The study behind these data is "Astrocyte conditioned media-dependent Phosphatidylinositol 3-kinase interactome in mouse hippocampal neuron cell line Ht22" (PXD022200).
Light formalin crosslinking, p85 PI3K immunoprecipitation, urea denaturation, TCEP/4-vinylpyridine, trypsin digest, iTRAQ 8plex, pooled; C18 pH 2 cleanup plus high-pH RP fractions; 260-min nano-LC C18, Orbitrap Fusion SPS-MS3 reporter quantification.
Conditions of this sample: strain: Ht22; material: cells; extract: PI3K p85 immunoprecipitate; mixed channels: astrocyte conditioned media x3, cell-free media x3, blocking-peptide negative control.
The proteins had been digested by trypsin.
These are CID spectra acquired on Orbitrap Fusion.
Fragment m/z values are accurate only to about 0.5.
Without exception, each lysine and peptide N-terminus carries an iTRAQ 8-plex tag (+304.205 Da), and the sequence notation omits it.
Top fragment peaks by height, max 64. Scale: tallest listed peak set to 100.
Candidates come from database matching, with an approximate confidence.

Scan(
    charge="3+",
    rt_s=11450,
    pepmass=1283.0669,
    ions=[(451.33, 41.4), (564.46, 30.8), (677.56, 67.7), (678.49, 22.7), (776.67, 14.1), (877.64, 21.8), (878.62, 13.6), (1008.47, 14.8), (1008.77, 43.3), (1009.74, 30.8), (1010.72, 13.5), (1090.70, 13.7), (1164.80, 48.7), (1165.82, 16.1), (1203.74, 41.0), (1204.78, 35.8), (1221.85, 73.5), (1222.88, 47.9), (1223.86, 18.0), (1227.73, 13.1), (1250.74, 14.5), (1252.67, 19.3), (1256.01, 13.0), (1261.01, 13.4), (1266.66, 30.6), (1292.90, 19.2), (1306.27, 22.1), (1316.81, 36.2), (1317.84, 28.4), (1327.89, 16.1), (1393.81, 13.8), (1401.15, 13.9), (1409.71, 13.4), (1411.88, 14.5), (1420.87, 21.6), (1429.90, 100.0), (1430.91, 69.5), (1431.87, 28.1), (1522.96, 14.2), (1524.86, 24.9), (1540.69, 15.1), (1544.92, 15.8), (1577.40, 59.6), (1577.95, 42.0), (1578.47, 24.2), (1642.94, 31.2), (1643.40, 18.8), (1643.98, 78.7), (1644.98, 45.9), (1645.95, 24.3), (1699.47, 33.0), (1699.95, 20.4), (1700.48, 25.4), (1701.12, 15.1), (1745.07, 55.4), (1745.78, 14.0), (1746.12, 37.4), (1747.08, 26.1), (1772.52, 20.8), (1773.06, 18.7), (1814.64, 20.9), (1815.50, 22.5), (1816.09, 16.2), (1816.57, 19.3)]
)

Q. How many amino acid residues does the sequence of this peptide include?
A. It contains 31 residues.

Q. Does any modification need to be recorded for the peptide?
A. No, nothing to report.

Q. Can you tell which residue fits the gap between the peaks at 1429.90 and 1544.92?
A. The two peaks differ by 115.02; this matches aspartate (D), residue mass 115.03.

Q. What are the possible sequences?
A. SENVQDLLLLDVTPLSLGIETAGGVMTVLIK
Posterior probability: 0.99
Next best: none close

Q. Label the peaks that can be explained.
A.
* 451.33 = y1
* 564.46 = y2
* 677.56 = y3
* 678.49 = y3 isotope
* 776.67 = y4
* 877.64 = y5
* 878.62 = y5 isotope
* 1008.77 = y6
* 1009.74 = y6 isotope
* 1090.70 = b7
* 1164.80 = y8
* 1165.82 = y8 isotope
* 1203.74 = b8
* 1204.78 = b8 isotope
* 1221.85 = y9
* 1222.88 = y9 isotope
* 1227.73 = b20++
* 1266.66 = y22++
* 1292.90 = y10
* 1316.81 = b9
* 1317.84 = b9 isotope
* 1393.81 = y11
* 1429.90 = b10
* 1430.91 = b10 isotope
* 1522.96 = y12
* 1544.92 = b11
* 1643.98 = b12
* 1644.98 = b12 isotope
* 1745.07 = b13

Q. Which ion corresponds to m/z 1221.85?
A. At m/z 1221.85 the ion is y9, which denotes the last 9 residues (GGVMTVLIK), charge 1+.

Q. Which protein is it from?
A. Heat shock cognate 71 kDa protein (Hspa8, P63017), residues 385 to 415.

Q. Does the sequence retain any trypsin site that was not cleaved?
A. Zero.